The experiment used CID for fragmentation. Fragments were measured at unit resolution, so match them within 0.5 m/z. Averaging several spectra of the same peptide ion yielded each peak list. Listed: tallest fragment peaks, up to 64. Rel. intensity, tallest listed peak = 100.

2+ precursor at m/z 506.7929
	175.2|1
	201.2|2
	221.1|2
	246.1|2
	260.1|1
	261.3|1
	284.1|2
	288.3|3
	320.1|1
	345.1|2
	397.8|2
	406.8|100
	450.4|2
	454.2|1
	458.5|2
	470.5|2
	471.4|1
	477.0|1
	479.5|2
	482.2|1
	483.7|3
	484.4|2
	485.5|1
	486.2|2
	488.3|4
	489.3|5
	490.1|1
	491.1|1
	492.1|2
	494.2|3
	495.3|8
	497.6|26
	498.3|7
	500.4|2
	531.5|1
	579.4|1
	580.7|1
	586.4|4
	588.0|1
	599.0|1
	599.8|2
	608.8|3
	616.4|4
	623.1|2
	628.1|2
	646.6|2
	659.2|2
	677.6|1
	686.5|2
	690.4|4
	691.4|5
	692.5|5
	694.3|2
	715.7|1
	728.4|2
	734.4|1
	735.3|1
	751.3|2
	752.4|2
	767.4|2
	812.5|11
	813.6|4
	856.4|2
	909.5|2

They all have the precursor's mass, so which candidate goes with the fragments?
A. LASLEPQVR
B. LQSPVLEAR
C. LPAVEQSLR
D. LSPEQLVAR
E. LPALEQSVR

(D)

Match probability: 0.99
Assignments: 406.8 [y7^2] | 450.4 [y8^2] | 497.6 [precursor-H2O^2] | 586.4 [y5] | 812.5 [y7] | 813.6 [y7+i]